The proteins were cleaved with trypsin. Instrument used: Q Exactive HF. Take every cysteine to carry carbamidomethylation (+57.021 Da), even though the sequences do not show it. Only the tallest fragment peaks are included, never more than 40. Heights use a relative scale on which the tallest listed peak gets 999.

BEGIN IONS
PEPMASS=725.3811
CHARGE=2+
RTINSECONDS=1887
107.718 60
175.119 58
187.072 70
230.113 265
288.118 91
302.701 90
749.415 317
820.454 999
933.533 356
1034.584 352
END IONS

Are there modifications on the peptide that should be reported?
No, there is none to report.

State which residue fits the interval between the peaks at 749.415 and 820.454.
The gap amounts to 71.039; the matching residue is alanine (A) at residue mass 71.037.

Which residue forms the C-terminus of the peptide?
Arginine (R)

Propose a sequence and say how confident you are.
GETQTIATTTLGTR
Confidence: firm

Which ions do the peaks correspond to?
y1: 175.12
b2: 187.07
internal TQ: 230.11
b3: 288.12
y7: 749.42
y8: 820.45
y9: 933.53
y10: 1034.58

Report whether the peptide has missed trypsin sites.
The peptide contains none.

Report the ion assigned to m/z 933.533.
The m/z 933.533 peak is y9, meaning the last 9 residues (IATTTLGTR), charge 1+.

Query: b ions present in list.
b2 and b3.